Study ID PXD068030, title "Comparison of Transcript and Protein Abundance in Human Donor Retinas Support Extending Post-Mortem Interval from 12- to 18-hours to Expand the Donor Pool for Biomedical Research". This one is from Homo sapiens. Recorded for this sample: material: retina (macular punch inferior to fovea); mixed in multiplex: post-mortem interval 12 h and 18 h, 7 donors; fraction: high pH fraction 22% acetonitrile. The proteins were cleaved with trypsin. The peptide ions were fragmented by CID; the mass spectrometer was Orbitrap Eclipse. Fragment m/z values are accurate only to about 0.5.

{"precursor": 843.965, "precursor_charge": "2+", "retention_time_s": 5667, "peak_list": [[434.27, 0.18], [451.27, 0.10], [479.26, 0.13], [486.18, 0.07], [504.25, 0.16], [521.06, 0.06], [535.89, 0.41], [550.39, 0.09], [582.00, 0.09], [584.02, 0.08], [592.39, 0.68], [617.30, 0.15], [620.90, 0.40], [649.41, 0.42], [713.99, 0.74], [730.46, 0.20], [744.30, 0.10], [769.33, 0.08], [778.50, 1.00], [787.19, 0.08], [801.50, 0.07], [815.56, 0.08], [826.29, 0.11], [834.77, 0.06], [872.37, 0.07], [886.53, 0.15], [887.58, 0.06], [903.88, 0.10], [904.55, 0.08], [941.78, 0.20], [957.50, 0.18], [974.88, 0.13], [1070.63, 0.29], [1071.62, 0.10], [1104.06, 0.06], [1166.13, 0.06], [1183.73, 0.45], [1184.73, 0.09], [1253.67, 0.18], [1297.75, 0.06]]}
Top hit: [+304.2071]-EPAAAAAALLGGEEI
Reliability: confident, 99%
Modifications: a TMTpro tag on the N-terminus
Elemental formula: C68[13C]7H124N16[15N]2O25
Cleavages seen: 8 of 14
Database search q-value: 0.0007
Protein match: Dickkopf-related protein 3 (DKK3, Q9UBP4)
Organism: Homo sapiens
Order taken from the database: P2-A5, E13-I15
Ion assignments:
434.27 b1
486.18 y5-H2O
504.25 y5
617.30 y6
730.46 y7
744.30 b5
801.50 y8
815.56 b6
872.37 y9
886.53 b7
887.58 b7 isotope
957.50 b8
1070.63 b9
1071.62 b9 isotope
1183.73 b10
1184.73 b10 isotope
1253.67 y14
1297.75 b12